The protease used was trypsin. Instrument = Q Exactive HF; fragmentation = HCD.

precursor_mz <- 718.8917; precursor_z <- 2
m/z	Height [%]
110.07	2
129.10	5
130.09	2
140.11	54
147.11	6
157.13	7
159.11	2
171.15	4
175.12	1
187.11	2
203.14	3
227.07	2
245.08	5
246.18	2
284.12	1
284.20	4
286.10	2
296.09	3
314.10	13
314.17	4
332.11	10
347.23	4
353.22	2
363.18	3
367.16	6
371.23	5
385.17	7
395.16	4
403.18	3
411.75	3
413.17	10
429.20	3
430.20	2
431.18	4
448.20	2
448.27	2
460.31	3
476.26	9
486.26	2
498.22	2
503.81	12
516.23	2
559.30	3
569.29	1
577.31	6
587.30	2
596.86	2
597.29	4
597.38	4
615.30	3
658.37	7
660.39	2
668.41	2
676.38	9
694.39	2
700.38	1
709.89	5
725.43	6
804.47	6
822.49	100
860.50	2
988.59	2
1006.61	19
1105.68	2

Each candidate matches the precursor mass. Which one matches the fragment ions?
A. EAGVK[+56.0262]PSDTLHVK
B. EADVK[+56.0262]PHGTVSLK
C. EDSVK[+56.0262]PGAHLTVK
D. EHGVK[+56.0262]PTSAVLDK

EDSVK[+56.0262]PGAHLTVK, listed as C. Number of matched b and y ions: 3 for A, 2 for B, 17 for C and 1 for D.

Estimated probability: 90%
Peak annotations: 822.49 [y8], 1006.61 [y9], 314.10 [b3-H2O], 503.81 [y9++], 413.17 [b4-H2O], 332.11 [b3], 476.26 [int. PGAHL], 804.47 [y8-H2O], 725.43 [y7], 147.11 [y1], 577.31 [int. PGAHLT], 129.10 [y1-H2O], 371.23 [int. SVK[+56.0262]], 709.89 [precursor-H2O++], 245.08 [b2], 597.38 [y5], 597.29 [b5-H2O], 347.23 [y3], 431.18 [b4], 284.20 [int. VK[+56.0262]], 460.31 [y4], 615.30 [b5], 363.18 [int. PGAH], 403.18 [a4], 411.75 [y8++], 227.07 [b2-H2O], 130.09 [y1-NH3], 159.11 [int. SV-CO], 596.86 [y11++], 246.18 [y2], 110.07 [Imm-H], 486.26 [int. DSVK[+56.0262]], 353.22 [int. SVK[+56.0262]-H2O], 988.59 [y9-H2O], 587.30 [b11-H2O++], 668.41 [y6], 1105.68 [y10], 187.11 [int. SV]